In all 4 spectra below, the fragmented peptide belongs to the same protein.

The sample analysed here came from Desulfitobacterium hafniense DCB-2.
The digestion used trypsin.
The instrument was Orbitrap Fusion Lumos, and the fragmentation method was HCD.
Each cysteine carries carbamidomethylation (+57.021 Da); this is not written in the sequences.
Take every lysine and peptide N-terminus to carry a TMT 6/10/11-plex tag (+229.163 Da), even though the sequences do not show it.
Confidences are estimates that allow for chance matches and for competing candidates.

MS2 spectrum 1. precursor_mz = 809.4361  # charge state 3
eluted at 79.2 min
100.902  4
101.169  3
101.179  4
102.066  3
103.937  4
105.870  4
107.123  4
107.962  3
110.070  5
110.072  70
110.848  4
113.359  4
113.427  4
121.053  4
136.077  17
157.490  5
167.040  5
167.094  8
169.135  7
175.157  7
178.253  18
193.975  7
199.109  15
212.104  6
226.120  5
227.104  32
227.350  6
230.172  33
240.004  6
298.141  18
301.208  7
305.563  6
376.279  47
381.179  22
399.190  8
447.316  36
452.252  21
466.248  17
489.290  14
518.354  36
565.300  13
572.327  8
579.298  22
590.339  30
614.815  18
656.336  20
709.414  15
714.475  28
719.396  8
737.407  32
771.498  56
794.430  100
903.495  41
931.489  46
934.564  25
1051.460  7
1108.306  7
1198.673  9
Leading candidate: ASTTFGHPEATYYGPVAAK
Chance of being right: 0.99
Assignments: 110.072 immonium H | 136.077 immonium Y | 199.109 internal-PE-CO | 227.104 internal-PE | 230.172 tag ion | 298.141 internal-PEA | 301.208 b1 | 376.279 y1 | 399.190 internal-PEAT | 447.316 y2 | 466.248 b7²⁺ | 489.290 b3 | 518.354 y3 | 572.327 b4-H2O | 579.298 b9²⁺ | 590.339 b4 | 614.815 b10²⁺ | 656.336 b11-H2O²⁺ | 709.414 a5 | 714.475 y5 | 719.396 b5-H2O | 737.407 b5 | 771.498 y6 | 794.430 b6 | 903.495 a7 | 931.489 b7 | 934.564 y7 | 1198.673 y9

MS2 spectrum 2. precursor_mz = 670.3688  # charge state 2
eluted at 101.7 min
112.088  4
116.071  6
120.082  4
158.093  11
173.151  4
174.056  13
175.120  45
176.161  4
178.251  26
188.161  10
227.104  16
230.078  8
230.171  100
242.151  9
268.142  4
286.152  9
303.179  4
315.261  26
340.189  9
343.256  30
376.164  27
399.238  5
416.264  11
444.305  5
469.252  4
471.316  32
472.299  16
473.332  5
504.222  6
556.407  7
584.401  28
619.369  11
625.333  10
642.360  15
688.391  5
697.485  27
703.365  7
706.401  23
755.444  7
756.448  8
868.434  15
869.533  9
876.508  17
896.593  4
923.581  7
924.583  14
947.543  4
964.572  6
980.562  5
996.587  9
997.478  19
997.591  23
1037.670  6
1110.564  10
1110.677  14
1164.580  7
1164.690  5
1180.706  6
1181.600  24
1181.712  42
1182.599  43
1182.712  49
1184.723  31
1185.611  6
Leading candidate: IEFSIGAW(+31.99)R
Chance of being right: 0.90
Assignments: 112.088 immonium R-NH3 | 120.082 immonium F | 158.093 y1-NH3 | 175.120 y1 | 230.171 tag ion | 242.151 internal-IGA | 315.261 a1 | 343.256 b1 | 376.164 y2-NH3 | 444.305 a2 | 472.299 b2 | 504.222 y4-NH3 | 619.369 b3 | 688.391 b4-H2O | 706.401 b4 | 868.434 y7 | 876.508 b6 | 947.543 b7 | 997.478 y8

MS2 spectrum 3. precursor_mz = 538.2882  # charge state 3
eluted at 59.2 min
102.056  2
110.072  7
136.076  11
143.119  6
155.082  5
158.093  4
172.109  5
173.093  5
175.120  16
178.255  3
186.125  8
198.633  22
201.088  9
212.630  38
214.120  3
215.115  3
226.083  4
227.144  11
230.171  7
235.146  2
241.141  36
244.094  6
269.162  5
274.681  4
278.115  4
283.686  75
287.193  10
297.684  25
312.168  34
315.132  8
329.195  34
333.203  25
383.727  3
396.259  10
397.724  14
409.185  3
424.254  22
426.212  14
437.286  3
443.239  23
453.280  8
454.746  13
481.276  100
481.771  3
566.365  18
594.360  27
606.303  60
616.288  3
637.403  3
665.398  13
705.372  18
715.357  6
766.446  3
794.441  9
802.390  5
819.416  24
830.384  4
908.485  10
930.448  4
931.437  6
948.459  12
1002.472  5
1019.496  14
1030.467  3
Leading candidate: GHGIAQ(+0.98)NVYNPGR
Chance of being right: 0.99
Assignments: 110.072 immonium H | 136.076 immonium Y | 155.082 internal-PG | 158.093 y1-NH3 | 173.093 internal-AQ(+0.98)-CO | 175.120 y1 | 186.125 internal-NV-CO | 201.088 internal-AQ(+0.98) | 212.630 b2²⁺ | 214.120 internal-NV | 215.115 y2-NH3 | 230.171 tag ion | 241.141 b3²⁺ | 244.094 internal-Q(+0.98)N | 278.115 internal-YN | 287.193 b1 | 297.684 b4²⁺ | 312.168 y3-NH3 | 315.132 internal-AQ(+0.98)N | 329.195 y3 | 333.203 b5²⁺ | 396.259 a2 | 397.724 b6²⁺ | 424.254 b2 | 426.212 y4-NH3 | 443.239 y4 | 453.280 a3 | 454.746 b7²⁺ | 481.276 b3 | 566.365 a4 | 594.360 b4 | 606.303 y5 | 637.403 a5 | 665.398 b5 | 705.372 y6 | 766.446 a6 | 794.441 b6 | 802.390 y7-NH3 | 819.416 y7 | 908.485 b7 | 931.437 y8-NH3 | 948.459 y8 | 1002.472 y9-NH3 | 1019.496 y9

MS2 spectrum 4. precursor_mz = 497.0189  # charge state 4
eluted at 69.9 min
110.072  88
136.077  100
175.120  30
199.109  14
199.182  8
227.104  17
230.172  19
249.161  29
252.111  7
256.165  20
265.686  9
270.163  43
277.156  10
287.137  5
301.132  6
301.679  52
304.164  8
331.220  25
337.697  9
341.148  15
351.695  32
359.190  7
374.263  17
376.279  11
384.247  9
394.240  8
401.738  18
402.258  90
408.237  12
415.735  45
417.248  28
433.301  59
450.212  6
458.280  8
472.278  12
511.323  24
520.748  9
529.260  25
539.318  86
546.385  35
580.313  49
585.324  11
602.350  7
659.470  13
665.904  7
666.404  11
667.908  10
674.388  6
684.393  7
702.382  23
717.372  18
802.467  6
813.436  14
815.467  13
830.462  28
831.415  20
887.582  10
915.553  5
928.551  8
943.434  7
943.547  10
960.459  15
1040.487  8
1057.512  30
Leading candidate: TAHYILPENHYLER
Chance of being right: 0.99
Assignments: 110.072 immonium H | 136.077 immonium Y | 175.120 y1 | 199.109 internal-PE-CO | 227.104 internal-PE | 230.172 tag ion | 249.161 internal-YI-CO | 252.111 internal-NH | 270.163 b3²⁺ | 277.156 internal-YI | 287.137 y2-NH3 | 301.132 internal-HY | 304.164 y2 | 331.220 b1 | 341.148 internal-PEN | 351.695 b4²⁺ | 359.190 y5²⁺ | 374.263 a2 | 384.247 b2-H2O | 402.258 b2 | 408.237 b5²⁺ | 417.248 y3 | 511.323 a3 | 520.748 y8-NH3²⁺ | 529.260 y8²⁺ | 539.318 b3 | 580.313 y4 | 674.388 a4 | 702.382 b4 | 717.372 y5 | 815.467 b5 | 831.415 y6 | 928.551 b6 | 943.434 y7-NH3 | 960.459 y7 | 1040.487 y8-NH3 | 1057.512 y8

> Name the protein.
Formate dehydrogenase (Dhaf_1509, B8FP36).

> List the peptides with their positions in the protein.
GHGIAQNVYNPGR (87-99), ASTTFGHPEATYYGPVAAK (364-382), TAHYILPENHYLER (460-473), IEFSIGAWR (574-582).

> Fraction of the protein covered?
Covered residues: 55/732 (8%).